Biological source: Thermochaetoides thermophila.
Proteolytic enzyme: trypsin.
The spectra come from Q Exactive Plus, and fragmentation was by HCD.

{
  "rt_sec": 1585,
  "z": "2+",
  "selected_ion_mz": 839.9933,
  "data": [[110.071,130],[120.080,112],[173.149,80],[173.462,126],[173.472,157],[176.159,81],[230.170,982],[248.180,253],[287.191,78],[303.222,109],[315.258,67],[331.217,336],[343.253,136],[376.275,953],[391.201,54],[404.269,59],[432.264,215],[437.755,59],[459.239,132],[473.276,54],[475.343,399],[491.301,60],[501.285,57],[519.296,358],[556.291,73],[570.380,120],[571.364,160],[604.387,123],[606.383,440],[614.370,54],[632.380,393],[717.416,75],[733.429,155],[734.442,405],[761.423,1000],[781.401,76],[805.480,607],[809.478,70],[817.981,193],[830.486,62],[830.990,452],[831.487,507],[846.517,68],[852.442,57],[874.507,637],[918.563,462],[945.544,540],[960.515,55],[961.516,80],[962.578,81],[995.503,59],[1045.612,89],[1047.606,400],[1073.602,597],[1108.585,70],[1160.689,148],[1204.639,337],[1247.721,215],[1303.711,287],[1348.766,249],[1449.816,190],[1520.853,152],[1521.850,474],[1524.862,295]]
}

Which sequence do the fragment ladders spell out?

For the precursor at m/z 839.9933 in charge state 2+, the neutral mass is 1677.972 Da.

y ladder, starting at 19.018 for water plus a proton, read from the C-terminus:
y1 376.275: +357.257 = K(+229.16)
y2 475.343: +99.068 = V
y3 606.383: +131.040 = M
y4 734.442: +128.059 = Q
y5 805.480: +71.038 = A
y6 918.563: +113.083 = L/I
y7 1047.606: +129.043 = E
y8 1160.689: +113.083 = L/I
y9 1247.721: +87.032 = S
y10 1348.766: +101.045 = T
Going from the last y ion to the whole peptide (MH+): 330.21 = T with the terminal +229.16

b ions: N-terminus first, starting mass one proton (1.007):
b1 331.217: +330.210 = T with the terminal +229.16
b2 432.264: +101.047 = T
b3 519.296: +87.032 = S
b4 632.380: +113.084 = L/I
b5 761.423: +129.043 = E
b6 874.507: +113.084 = L/I
b7 945.544: +71.037 = A
b8 1073.602: +128.058 = Q
b9 1204.639: +131.037 = M
b10 1303.711: +99.072 = V
Remaining mass between the last b ion and MH+ - H2O: 357.26 = K(+229.16)

Peptide: [TMT6plex]-TTSLELAQMVK[TMT6plex] | calculated mass: 1677.974 Da. These steps cannot tell L from I.

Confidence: near certain, 99%
Ion assignments:
ion	m/z
whole tag	230.170
a1	303.222
b1	331.217
y1	376.275
a2	404.269
b2	432.264
y2	475.343
a3	491.301
b3-H2O	501.285
b3	519.296
a4	604.387
y3	606.383
b4-H2O	614.370
b4	632.380
y4-NH3	717.416
a5	733.429
y4	734.442
b5	761.423
y5	805.480
precursor-H2O^2	830.990
precursor-NH3^2	831.487
a6	846.517
b6	874.507
y6	918.563
b7	945.544
a8	1045.612
y7	1047.606
b8	1073.602
y8	1160.689
b9	1204.639
y9	1247.721
b10	1303.711
y10	1348.766